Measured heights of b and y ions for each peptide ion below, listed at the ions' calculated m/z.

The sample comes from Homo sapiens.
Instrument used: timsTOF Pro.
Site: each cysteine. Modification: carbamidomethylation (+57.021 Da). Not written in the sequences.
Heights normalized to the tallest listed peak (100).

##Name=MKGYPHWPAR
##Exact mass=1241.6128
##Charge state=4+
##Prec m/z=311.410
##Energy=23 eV
idx	ProductMz	Height	ion
1	246.156	59	y2+
2	343.209	55	y3+
3	382.204	100	y6++
4	529.288	48	y4+
5	666.347	58	y5+

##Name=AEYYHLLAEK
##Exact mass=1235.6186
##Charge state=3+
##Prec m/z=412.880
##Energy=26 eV
idx	ProductMz	Height	ion
1	276.155	62	y2+
2	347.193	52	y3+
3	355.713	64	y6++
4	437.245	40	y7++
5	460.277	100	y4+
6	481.243	59	b8++
7	518.777	93	y8++
8	573.361	85	y5+
9	583.298	92	y9++
10	710.420	58	y6+
11	873.483	55	y7+

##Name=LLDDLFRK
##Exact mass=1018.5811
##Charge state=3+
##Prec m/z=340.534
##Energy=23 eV
idx	ProductMz	Height	ion
1	303.214	49	y2+
2	397.214	100	y6++
3	450.282	59	y3+
4	563.366	76	y4+
5	678.393	20	y5+
6	793.420	38	y6+

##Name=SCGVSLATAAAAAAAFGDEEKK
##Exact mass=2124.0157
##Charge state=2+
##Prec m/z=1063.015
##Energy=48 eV
idx	ProductMz	Height	ion
1	305.091	76	b3+
2	404.160	58	b4+
3	404.250	66	y3+
4	491.192	57	b5+
5	604.276	100	b6+
6	705.341	83	y6+
7	776.361	63	b8+
8	852.410	38	y7+
9	918.435	63	b10+
10	923.447	11	y8+
11	989.472	44	b11+
12	1060.509	93	b12+
13	1065.521	42	y10+
14	1136.558	54	y11+

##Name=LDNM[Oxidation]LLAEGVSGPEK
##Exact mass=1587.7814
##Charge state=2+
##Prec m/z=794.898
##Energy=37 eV
idx	ProductMz	Height	ion
1	229.118	78	b2+
2	343.161	65	b3+
3	373.208	66	y3+
4	430.230	63	y4+
5	490.197	68	b4+
6	517.262	100	y5+
7	603.281	32	b5+
8	616.330	56	y6+
9	673.352	44	y7+
10	716.365	40	b6+
11	787.402	64	b7+
12	802.394	61	y8+
13	873.431	51	y9+
14	973.466	28	b9+
15	986.515	41	y10+
16	1099.599	14	y11+

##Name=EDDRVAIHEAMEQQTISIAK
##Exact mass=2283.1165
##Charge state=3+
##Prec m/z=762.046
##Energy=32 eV
idx	ProductMz	Height	ion
1	418.266	100	y4+
2	468.730	60	b8++
3	516.205	42	b4+
4	531.350	63	y5+
5	533.252	45	b9++
6	568.770	99	b10++
7	615.273	37	b5+
8	632.398	73	y6+
9	634.290	73	b11++
10	686.310	43	b6+
11	698.812	50	b12++
12	760.456	38	y7+
13	762.841	19	b13++
14	799.394	38	b7+
15	826.870	29	b14++
16	877.394	53	b15++
17	888.515	13	y8+
18	936.453	7	b8+
19	1017.557	27	y9+
20	1069.513	56	b19++
21	1148.598	33	y10+

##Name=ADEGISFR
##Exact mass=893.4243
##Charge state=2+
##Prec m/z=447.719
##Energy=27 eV
idx	ProductMz	Height	ion
1	316.114	19	b3+
2	322.187	24	y2+
3	373.135	34	b4+
4	409.219	88	y3+
5	486.219	17	b5+
6	522.303	38	y4+
7	579.325	100	y5+
8	708.367	57	y6+
9	823.394	28	y7+